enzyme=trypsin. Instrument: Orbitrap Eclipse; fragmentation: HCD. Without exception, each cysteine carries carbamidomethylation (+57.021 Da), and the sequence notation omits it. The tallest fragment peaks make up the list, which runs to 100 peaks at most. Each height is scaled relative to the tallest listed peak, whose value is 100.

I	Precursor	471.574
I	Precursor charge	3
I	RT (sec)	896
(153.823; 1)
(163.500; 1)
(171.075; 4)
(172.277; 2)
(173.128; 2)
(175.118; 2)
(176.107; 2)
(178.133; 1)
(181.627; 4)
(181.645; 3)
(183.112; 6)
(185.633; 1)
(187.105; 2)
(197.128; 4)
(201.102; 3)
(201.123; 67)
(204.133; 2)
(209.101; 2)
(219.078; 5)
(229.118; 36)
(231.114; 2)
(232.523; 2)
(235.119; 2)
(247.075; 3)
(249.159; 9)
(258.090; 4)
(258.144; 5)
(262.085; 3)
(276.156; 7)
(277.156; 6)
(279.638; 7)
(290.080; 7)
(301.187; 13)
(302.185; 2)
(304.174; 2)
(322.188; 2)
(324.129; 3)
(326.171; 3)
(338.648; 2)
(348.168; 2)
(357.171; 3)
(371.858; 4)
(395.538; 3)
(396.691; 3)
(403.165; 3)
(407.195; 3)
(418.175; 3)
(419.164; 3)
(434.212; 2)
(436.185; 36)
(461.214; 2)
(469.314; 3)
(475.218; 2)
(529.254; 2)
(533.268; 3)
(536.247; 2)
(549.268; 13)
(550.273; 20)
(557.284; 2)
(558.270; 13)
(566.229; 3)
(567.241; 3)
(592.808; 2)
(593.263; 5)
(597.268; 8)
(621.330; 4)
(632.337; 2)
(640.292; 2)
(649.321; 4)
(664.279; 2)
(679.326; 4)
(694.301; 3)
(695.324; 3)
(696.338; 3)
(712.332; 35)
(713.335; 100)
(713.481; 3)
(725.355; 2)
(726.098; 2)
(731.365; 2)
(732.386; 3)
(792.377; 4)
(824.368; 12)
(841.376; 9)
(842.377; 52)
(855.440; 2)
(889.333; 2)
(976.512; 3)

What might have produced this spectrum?
1. LDAHLAPHPCPGK: 99%

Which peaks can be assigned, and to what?
m/z 187.105: y2-NH3
m/z 201.123: a2
m/z 204.133: y2
m/z 229.118: b2
m/z 231.114: y4(2+)
m/z 279.638: y5(2+)
m/z 301.187: y3
m/z 322.188: int(AHL)
m/z 324.129: int(DAH)
m/z 348.168: y6(2+)
m/z 371.858: y10(3+)
m/z 395.538: y11(3+)
m/z 396.691: y7(2+)
m/z 461.214: y4
m/z 557.284: y10(2+)
m/z 558.270: y5
m/z 592.808: y11(2+)
m/z 621.330: b6
m/z 695.324: y6
m/z 792.377: y7
m/z 855.440: b8
m/z 976.512: y9
Further peaks fit a co-eluting peptide: VEYICEK, charge 2, m/z 470.72; its peaks: y2 276.156, y3 436.185, y4 549.268, y5 712.332, y6 841.376